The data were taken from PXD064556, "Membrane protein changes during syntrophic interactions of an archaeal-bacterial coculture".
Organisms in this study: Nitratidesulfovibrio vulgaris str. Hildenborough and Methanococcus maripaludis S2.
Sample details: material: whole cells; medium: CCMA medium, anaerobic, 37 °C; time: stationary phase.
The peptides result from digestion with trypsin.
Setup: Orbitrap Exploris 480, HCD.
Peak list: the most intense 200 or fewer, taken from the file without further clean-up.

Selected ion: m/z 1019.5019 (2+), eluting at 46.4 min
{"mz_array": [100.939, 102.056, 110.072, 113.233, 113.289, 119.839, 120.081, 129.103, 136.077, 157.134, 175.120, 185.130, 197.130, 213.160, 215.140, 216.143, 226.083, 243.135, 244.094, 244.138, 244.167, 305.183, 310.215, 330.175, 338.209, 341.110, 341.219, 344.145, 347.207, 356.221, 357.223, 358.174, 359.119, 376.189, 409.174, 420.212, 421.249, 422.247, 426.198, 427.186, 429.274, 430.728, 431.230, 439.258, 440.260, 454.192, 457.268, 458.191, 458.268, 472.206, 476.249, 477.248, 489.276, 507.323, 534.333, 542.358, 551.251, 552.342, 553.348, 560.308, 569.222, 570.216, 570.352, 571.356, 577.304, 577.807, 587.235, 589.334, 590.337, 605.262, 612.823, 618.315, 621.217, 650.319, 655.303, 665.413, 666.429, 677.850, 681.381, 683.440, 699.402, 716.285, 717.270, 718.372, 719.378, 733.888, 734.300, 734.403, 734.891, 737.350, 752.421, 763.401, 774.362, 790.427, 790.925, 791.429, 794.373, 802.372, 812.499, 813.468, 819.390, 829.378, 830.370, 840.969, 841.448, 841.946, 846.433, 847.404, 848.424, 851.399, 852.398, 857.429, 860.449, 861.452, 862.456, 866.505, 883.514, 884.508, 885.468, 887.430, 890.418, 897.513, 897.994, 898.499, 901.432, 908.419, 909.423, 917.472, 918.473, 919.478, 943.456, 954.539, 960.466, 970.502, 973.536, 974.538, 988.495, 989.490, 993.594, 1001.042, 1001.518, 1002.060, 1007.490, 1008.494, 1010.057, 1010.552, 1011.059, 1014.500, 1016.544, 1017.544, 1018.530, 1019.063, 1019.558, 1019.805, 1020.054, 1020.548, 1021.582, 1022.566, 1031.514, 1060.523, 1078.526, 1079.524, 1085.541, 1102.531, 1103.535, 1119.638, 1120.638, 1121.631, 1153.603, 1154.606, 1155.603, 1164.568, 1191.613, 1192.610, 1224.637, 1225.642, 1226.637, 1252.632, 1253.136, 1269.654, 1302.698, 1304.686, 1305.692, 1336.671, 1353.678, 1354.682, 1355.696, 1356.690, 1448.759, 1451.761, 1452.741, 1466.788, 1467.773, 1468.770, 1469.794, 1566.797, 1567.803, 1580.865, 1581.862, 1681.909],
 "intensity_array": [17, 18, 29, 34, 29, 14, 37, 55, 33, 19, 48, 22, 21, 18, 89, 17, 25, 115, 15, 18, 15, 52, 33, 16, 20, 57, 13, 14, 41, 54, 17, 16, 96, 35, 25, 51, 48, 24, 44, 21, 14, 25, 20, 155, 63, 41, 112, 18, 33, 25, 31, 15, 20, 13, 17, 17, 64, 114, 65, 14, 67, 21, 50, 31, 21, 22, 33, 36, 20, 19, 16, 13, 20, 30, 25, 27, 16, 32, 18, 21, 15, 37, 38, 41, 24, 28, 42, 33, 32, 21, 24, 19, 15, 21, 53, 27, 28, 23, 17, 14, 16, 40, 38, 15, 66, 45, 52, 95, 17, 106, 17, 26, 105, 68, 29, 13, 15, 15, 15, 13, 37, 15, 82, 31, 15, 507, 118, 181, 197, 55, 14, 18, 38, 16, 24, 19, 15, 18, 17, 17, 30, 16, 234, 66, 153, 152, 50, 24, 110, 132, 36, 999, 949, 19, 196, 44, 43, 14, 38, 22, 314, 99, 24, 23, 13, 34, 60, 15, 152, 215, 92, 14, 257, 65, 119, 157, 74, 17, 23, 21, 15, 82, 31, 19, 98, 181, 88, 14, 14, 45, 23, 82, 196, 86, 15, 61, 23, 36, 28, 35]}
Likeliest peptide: ENDIDFLLAVGGGSVMDGTK (prob. 99%)
Theoretical neutral mass: 2036.9725 Da | Error: +8.2 ppm | Share of listed intensity explained: 27% | Bonds covered: 16 of 19 | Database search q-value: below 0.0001 | Organism: Nitratidesulfovibrio vulgaris | Precursor neutral mass: 2036.989 Da | Residues whose order the peaks leave open: E1-N2, G18-K20
Ions assigned:
- a1, 102.056
- immonium F, 120.081
- y1-H2O, 129.103
- b2-H2O, 226.083
- b2, 244.094
- y3, 305.183
- b3-H2O, 341.110
- internal LAVG, 341.219
- internal DID, 344.145
- b3, 359.119
- internal IDF, 376.189
- y4, 420.212
- b4-H2O, 454.192
- internal NDID, 458.191
- b4, 472.206
- internal IDFL, 489.276
- y5, 551.251
- b5-H2O, 569.222
- b5-NH3, 570.216
- b5, 587.235
- y6, 650.319
- b6-H2O, 716.285
- b6-NH3, 717.270
- b6, 734.300
- y7, 737.350
- y8, 794.373
- b7-H2O, 829.378
- b7-NH3, 830.370
- y9, 851.399
- y9 iso1, 852.398
- y10-H2O, 890.418
- y10, 908.419
- y10 iso1, 909.423
- b8-NH3, 943.456
- b8, 960.466
- y11-H2O, 989.490
- y11, 1007.490
- y11 iso1, 1008.494
- b9-NH3, 1014.500
- b9, 1031.514
- y12-H2O, 1060.523
- y12, 1078.526
- y12 iso1, 1079.524
- y13, 1191.613
- y13 iso1, 1192.610
- y14, 1304.686
- y14 iso1, 1305.692
- y15, 1451.761
- y16, 1566.797
- y16 iso1, 1567.803
Apparently also in the isolation window: ELLTILEAHVAQEIETAR (2+, m/z 1018.57): y1 175.120, b2 243.135, y3 347.207, b3 356.221, b4 457.268, y4 476.249, b5 570.352, y5 589.334, b6 683.440, y6 718.372, y7 846.433, b8 883.514, y8 917.472, y9 1016.544, b10 1119.638, y10 1153.603, y11 1224.637, y12 1353.678